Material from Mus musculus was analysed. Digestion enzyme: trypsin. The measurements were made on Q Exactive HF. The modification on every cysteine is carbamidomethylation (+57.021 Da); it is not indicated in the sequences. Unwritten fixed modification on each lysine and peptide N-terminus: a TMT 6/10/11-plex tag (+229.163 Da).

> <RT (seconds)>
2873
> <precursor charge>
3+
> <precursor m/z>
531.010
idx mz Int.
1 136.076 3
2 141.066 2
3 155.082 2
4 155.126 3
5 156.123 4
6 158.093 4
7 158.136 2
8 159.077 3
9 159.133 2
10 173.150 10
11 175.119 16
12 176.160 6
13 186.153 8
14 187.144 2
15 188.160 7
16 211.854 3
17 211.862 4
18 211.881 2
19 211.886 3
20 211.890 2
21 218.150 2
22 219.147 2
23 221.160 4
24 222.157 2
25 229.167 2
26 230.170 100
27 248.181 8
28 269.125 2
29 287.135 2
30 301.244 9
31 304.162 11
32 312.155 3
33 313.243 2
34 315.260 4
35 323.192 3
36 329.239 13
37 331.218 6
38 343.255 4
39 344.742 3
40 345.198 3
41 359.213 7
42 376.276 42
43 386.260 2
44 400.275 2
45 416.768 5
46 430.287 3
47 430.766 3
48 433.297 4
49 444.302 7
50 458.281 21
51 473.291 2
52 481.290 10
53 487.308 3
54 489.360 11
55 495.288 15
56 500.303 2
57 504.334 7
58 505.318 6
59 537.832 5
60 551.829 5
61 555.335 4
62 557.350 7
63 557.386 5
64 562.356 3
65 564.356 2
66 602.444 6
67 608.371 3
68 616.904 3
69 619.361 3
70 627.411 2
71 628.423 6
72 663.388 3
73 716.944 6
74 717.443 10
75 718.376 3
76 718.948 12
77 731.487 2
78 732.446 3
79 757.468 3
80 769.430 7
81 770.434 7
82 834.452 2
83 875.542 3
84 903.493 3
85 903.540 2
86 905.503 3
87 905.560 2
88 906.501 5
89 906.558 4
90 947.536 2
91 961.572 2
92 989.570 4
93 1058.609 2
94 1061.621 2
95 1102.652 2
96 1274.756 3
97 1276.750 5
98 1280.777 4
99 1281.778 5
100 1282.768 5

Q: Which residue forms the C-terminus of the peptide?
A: K, that is, lysine.

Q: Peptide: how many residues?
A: The peptide has 8 residues.

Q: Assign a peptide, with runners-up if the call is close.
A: EKGSELLK
How sure: strong

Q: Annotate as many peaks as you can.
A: intact tag at 230.170, y1 at 376.276, b5^2 at 495.288, y2 at 489.360, b1 at 359.213, y3 at 602.444, a1 at 331.218, b6^2 at 551.829, b5 at 989.570, y6 at 875.542, b4^2 at 430.766, y7^2 at 616.904, b7^2 at 608.371, a5 at 961.572, b6 at 1102.652, y4 at 731.487

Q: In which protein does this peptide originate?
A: Ribosome-binding protein 1 (Rrbp1, Q99PL5), residues 1291 to 1298.

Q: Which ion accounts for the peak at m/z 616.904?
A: You are looking at y7^2 at m/z 616.904, which corresponds to the last 7 residues (KGSELLK), charge 2+.

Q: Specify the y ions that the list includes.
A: y1, y2, y3, y4, y6 and y7.